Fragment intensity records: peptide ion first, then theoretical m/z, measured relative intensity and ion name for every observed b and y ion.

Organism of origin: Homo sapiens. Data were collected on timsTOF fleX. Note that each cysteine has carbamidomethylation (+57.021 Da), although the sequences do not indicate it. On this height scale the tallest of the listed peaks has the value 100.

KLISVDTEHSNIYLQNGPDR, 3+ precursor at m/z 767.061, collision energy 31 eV
[512.277, 45%] (b9++)
[541.371, 35%] (b5)
[558.263, 85%] (y5)
[612.815, 100%] (b11++)
[669.357, 95%] (b12++)
[686.322, 26%] (y6)
[750.888, 64%] (b13++)
[799.406, 39%] (y7)
[807.430, 93%] (b14++)
[871.460, 52%] (b15++)
[879.906, 53%] (y15++)
[928.481, 55%] (b16++)
[929.440, 41%] (y16++)
[962.469, 35%] (y8)
[972.956, 73%] (y17++)
[1023.547, 99%] (b9)
[1029.498, 75%] (y18++)
[1276.628, 40%] (y11)
[1337.706, 41%] (b12)
[1413.687, 8%] (y12)

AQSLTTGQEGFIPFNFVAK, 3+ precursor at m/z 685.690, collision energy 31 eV
[287.135, 21%] (b3)
[411.729, 31%] (y7++)
[464.287, 12%] (y4)
[468.271, 18%] (y8++)
[501.267, 32%] (b5)
[578.330, 23%] (y5)
[602.314, 14%] (b6)
[659.336, 21%] (b7)
[725.398, 23%] (y6)
[727.377, 33%] (y13++)
[777.901, 22%] (y14++)
[787.394, 15%] (b8)
[822.451, 100%] (y7)
[828.425, 21%] (y15++)
[884.967, 31%] (y16++)
[916.437, 21%] (b9)
[928.483, 17%] (y17++)
[935.535, 28%] (y8)
[973.458, 21%] (b10)
[1082.603, 26%] (y9)
[1120.527, 8%] (b11)
[1139.625, 11%] (y10)
[1233.611, 13%] (b12)
[1268.667, 22%] (y11)
[1453.747, 17%] (y13)

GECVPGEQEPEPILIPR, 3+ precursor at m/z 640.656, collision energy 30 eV
[272.172, 45%] (y2)
[347.102, 50%] (b3)
[354.742, 35%] (y6++)
[385.256, 30%] (y3)
[419.263, 31%] (y7++)
[446.170, 43%] (b4)
[467.790, 44%] (y8++)
[498.340, 34%] (y4)
[532.311, 44%] (y9++)
[543.223, 49%] (b5)
[611.424, 18%] (y5)
[708.477, 98%] (y6)
[729.287, 53%] (b7)
[737.899, 89%] (y13++)
[787.433, 44%] (y14++)
[837.519, 21%] (y7)
[857.346, 26%] (b8)
[867.448, 24%] (y15++)
[934.572, 100%] (y8)
[986.388, 29%] (b9)
[1063.615, 36%] (y9)
[1191.673, 7%] (y10)
[1212.484, 25%] (b11)

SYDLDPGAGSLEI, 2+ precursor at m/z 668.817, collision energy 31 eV
[366.130, 42%] (b3)
[479.214, 39%] (b4)
[518.282, 83%] (y5)
[589.319, 31%] (y6)
[594.241, 83%] (b5)
[646.341, 53%] (y7)
[743.393, 100%] (y8)
[748.315, 35%] (b7)
[819.352, 43%] (b8)
[858.420, 37%] (y9)
[876.373, 55%] (b9)
[963.405, 86%] (b10)
[971.504, 28%] (y10)
[1076.490, 72%] (b11)
[1205.532, 36%] (b12)

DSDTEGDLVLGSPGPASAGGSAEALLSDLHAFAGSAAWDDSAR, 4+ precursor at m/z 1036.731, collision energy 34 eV
[333.188, 100%] (y3)
[518.228, 81%] (y10++)
[563.242, 18%] (y5)
[720.232, 21%] (b7)
[749.321, 44%] (y6)
[820.358, 39%] (y7)
[833.316, 45%] (b8)
[891.396, 33%] (y8)
[932.384, 86%] (b9)
[945.442, 37%] (y18++)
[1001.984, 38%] (y19++)
[1037.503, 39%] (y20++)
[1045.468, 22%] (b10)
[1102.490, 18%] (b11)
[1181.059, 71%] (y23++)
[1189.522, 31%] (b12)
[1209.570, 52%] (y24++)
[1238.080, 21%] (y25++)
[1273.599, 49%] (y26++)
[1429.671, 47%] (y30++)
[1598.718, 14%] (b17)

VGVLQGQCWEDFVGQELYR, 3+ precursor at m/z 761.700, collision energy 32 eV
[338.182, 37%] (y2)
[369.250, 47%] (b4)
[432.732, 76%] (y7++)
[451.266, 44%] (y3)
[497.308, 52%] (b5)
[506.267, 43%] (y8++)
[554.330, 42%] (b6)
[580.309, 42%] (y4)
[682.388, 51%] (b7)
[708.367, 65%] (y5)
[765.389, 100%] (y6)
[842.419, 50%] (b8)
[864.457, 61%] (y7)
[1011.526, 15%] (y8)
[1028.498, 26%] (b9)
[1126.553, 37%] (y9)
[1157.541, 68%] (b10)
[1272.568, 20%] (b11)
[1419.636, 53%] (b12)